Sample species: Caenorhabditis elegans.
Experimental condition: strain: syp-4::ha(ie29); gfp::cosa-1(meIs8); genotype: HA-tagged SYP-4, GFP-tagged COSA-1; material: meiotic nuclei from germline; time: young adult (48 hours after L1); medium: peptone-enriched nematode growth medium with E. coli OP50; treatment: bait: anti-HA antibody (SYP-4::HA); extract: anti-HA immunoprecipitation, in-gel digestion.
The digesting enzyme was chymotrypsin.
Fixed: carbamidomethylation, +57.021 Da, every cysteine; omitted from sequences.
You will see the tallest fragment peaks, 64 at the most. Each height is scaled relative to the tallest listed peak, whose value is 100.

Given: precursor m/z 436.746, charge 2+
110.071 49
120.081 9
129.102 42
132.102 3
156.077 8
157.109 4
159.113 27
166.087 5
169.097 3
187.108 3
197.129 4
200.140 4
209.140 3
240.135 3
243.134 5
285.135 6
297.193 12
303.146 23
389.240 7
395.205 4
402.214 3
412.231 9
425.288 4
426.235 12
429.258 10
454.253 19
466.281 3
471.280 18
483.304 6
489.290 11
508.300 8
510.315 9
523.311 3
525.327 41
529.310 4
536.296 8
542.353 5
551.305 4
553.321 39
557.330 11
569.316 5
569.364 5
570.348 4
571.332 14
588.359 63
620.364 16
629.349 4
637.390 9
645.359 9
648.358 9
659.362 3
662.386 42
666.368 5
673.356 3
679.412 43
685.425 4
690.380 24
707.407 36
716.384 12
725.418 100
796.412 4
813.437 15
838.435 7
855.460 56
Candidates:
1. RGTRVHF (almost certain, 99%)
PTMs: none | Chemical formula: C38H61N15O9 | Monoisotopic mass: 871.4777 Da | Share of listed intensity explained: 32% | Bonds covered: 5 of 6 | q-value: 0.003 | From protein: Nucleolar protein 56 (nol-56, Q21276) | Protein positions: 126-132 | Taxon: Caenorhabditis elegans | Precursor neutral mass: 871.477 Da | Residues the ladder does not order: T3-R4
Peak annotations:
| m/z | ion |
|---|---|
| 110.071 | immonium H |
| 120.081 | immonium F |
| 166.087 | y1 |
| 285.135 | y2-H2O |
| 303.146 | y2 |
| 402.214 | y3 |
| 454.253 | b4-NH3 |
| 471.280 | b4 |
| 542.353 | a5 |
| 553.321 | b5-NH3 |
| 570.348 | b5 |
| 659.362 | y5 |
| 679.412 | a6 |
| 690.380 | b6-NH3 |
| 707.407 | b6 |
| 716.384 | y6 |